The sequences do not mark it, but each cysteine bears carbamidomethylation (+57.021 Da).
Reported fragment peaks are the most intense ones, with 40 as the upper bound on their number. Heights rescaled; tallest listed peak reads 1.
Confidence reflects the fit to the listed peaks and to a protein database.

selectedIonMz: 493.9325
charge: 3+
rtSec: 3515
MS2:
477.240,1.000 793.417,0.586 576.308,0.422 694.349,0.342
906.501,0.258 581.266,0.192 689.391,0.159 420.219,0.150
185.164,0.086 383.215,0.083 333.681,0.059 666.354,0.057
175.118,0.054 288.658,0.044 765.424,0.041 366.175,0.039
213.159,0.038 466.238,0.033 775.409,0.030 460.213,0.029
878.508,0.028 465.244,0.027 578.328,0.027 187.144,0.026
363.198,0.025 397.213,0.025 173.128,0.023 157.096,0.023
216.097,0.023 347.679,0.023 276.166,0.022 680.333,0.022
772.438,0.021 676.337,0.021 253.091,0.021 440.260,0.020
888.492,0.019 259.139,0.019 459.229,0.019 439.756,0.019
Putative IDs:
1. FFAPLLPVGFEDK (confidence 90%)
Mods: none
Formula: C74H106N14O18
Calculated mass: 1478.7810 Da
Precursor error: -3.6 ppm
Matched intensity: 15%
Backbone bonds with an ion: 3 of 12
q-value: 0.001
Neutral mass: 1478.776 Da
Residues the ladder does not order: F1-A3, P4-L5, P7-K13
Fragment ions: 366.175 b3; 576.308 b5; 689.391 b6

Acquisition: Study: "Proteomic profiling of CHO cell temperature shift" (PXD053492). The sample was obtained from Cricetulus griseus. Sample details: strain: CHO-K1 (monoclonal antibody producing); material: cells; medium: SFM-II; treatment: temperature shift to 31 °C. Protease used: trypsin. Which instrument and fragmentation? Orbitrap Eclipse and HCD.